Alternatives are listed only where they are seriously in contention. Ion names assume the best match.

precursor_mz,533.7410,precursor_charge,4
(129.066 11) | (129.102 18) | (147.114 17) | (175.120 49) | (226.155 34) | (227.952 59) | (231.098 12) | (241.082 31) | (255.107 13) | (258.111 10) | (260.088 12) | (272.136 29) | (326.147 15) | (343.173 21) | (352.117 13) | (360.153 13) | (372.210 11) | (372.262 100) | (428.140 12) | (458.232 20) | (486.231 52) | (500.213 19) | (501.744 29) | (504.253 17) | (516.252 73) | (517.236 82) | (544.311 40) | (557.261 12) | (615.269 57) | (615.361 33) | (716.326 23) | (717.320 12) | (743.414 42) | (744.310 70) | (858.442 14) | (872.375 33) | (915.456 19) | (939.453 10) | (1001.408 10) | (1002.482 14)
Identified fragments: y1 +K = 147.114 | y3 +PK = 372.262 | y5 +GD = 544.311 | y8 +GAA = 743.414 | y8²⁺ = 372.210 | y9 +D = 858.442 | y10 +G = 915.456 | y10²⁺ = 458.232 | y11 +S = 1002.482 | y11²⁺ = 501.744 | b4 = 486.231 | b5 +E = 615.269 | b6 +E = 744.310 | b7 +Q = 872.375 | b8 +E = 1001.408 | y1-H2O = 129.102 | y12-H2O²⁺ = 557.261 | a6 = 716.326 | int(GA) = 129.066 | int(PK) = 226.155 | int(EQ) = 258.111 | int(SGD) = 260.088
ID: AREEEEQEESGDGAAGDPKK
P(correct): 99%
Other contenders: none close
Modifications: none
Elemental formula: C84H134N26O39
Calculated monoisotopic mass: 2130.9301 Da
Backbone bonds with an ion: 12 of 19
Species: Heterocephalus glaber
Residues whose order the peaks leave open: A1-E4, G13-A15, G16-D17, P18-K19

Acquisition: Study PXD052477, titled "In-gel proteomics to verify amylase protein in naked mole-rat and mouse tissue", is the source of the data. The study covers Mus musculus and Heterocephalus glaber. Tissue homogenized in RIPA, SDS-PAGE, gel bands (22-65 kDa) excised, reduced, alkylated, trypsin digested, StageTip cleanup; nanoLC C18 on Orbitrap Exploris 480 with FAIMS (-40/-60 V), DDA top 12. The sample: extract: in-gel tryptic digest. The proteins were cleaved with trypsin. Acquired on Orbitrap Exploris 480 with HCD.